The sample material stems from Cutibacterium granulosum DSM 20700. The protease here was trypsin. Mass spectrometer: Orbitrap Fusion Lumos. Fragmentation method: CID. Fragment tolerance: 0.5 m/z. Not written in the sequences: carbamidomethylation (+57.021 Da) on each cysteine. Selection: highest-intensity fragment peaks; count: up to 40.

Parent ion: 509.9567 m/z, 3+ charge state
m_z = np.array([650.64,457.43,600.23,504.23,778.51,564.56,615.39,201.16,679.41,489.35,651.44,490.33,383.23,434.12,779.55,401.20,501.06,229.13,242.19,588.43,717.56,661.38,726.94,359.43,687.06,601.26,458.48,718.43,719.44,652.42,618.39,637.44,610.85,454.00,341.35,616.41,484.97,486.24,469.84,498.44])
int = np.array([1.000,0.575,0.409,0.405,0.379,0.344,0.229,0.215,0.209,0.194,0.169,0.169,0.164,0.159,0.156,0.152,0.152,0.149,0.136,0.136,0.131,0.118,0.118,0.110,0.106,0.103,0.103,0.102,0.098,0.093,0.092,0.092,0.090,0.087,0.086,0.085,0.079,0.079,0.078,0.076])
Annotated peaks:
201.16: a2 or b4^2+
229.13: b2
383.23: b4-18
401.20: b4
434.12: y12^3+
457.43: y8^2+
504.23: parent-18^3+
564.56: y10^2+
600.23: y5 or y11^2+
615.39: b6
616.41: b6 M+1
650.64: y12^2+
Candidate: DITAITGQKPQVTR (confidence 0.90)
Formula: C65H114N20O22
Calculated monoisotopic mass: 1526.8417 Da
Share of listed intensity explained: 52%
Bond coverage: 3 of 13
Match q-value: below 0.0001
Protein: Large ribosomal subunit protein uL5 (rplE, U1ETN9)
Residues: 68-81
Taxon: Cutibacterium granulosum